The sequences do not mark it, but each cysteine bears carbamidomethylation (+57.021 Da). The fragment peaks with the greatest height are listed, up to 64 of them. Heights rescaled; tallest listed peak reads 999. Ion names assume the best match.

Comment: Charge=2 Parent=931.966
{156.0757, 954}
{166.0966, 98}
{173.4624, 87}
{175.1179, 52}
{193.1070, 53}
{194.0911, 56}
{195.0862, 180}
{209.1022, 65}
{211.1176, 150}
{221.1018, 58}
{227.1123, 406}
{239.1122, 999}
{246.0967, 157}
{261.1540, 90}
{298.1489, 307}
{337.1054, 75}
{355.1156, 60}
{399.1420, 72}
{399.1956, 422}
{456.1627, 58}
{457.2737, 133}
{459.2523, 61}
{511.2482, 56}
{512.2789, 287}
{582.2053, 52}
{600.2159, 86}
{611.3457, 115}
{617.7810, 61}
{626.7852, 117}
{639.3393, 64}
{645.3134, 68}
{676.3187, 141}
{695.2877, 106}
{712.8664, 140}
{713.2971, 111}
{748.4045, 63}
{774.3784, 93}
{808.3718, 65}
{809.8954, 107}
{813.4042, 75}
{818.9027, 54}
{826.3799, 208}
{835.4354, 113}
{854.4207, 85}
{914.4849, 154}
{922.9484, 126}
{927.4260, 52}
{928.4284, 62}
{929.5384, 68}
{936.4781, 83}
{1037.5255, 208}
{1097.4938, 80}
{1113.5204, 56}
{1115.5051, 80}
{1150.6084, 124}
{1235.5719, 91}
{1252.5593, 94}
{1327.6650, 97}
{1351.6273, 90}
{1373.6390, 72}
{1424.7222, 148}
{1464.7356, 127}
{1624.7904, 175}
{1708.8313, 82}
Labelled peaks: [(156.0757, "y1+ +H"), (227.1123, "y2+ +A"), (298.1489, "y3+ +A"), (399.1956, "y4+ +T"), (512.2789, "y5+ +L"), (611.3457, "y6+ +V"), (748.4045, "y7+ +H"), (835.4354, "y8+ +S"), (936.4781, "y9+ +T"), (1037.5255, "y10+ +T"), (1150.6084, "y11+ +I"), (1624.7904, "y16+"), (239.1122, "b2+ +HT"), (399.1420, "b3+ +C"), (456.1627, "b4+ +G"), (600.2159, "b6+ +GS"), (713.2971, "b7+ +L"), (826.3799, "b8+ +I"), (927.4260, "b9+ +T"), (1115.5051, "b11+ +TS"), (1252.5593, "b12+ +H"), (626.7852, "b12++"), (1351.6273, "b13+ +V"), (676.3187, "b13++"), (818.9027, "b16++ +LTA"), (854.4207, "b17++ +A"), (209.1022, "y2-H2O+"), (221.1018, "b2-H2O+"), (582.2053, "b6-H2O+"), (695.2877, "b7-H2O+"), (808.3718, "b8-H2O+"), (1097.4938, "b11-H2O+"), (617.7810, "b12-H2O++"), (774.3784, "b15-H2O++"), (809.8954, "b16-H2O++"), (211.1176, "a2+"), (922.9484, "precursor-H2O++")]
Peptide candidates:
- HTCGGSLITTSHVLTAAH: firm
PTMs: only the fixed ones | Formula: C78H127N25O26S | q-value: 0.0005 | Termini: one end was not made by the enzyme

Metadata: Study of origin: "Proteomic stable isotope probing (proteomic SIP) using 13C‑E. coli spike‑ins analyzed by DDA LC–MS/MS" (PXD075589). Benchmarking of proteomic stable isotope probing: peptides from E. coli grown with defined 13C enrichment (2%, 5%, 50%) were spiked into mouse fecal microbiome peptides at 10:1 or 100:1 ratios, in triplicate. The aim was to assess detection and atom% quantification of labeled peptides in a complex community background. The sample: organism: mouse gut microbiome with Escherichia coli spike-in; material: feces peptides spiked with E. coli peptides; treatment: 13C-labeled E. coli peptide spike-in; dose: 50 atom% 13C. Proteins were cut into peptides with trypsin. Instrument: Orbitrap Fusion; fragmentation: HCD.